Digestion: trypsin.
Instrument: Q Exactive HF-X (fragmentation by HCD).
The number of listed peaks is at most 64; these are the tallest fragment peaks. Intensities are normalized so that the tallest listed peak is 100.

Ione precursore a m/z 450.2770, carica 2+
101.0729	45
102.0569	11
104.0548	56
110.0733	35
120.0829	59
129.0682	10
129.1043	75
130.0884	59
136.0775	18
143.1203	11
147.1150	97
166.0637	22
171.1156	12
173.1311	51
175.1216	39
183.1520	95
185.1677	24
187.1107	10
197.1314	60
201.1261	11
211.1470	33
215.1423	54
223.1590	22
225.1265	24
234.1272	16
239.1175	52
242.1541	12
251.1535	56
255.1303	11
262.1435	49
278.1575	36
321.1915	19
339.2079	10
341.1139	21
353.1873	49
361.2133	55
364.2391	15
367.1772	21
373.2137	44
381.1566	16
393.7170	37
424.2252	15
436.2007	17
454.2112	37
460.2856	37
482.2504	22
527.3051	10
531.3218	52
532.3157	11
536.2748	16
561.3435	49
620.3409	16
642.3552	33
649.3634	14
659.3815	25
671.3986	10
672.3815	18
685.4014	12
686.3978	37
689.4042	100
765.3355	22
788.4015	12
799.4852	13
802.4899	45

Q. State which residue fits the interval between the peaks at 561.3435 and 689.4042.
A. The gap amounts to 128.0607; the matching residue is glutamine (Q) at residue mass 128.0586.

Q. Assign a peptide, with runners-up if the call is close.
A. PLQTTIAR, probability 99%

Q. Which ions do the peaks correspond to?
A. y1 (175.12) | y5 (561.34) | y6 (689.40) | y7 (802.49) | b2 (211.15) | b3 (339.21) | y6-H2O (671.40) | y6-NH3 (672.38) | a2 (183.15) | imm Q (101.07)

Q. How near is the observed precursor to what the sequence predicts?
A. Theoretical m/z 450.2691; mass error +17.6 ppm.

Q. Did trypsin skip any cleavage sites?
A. None.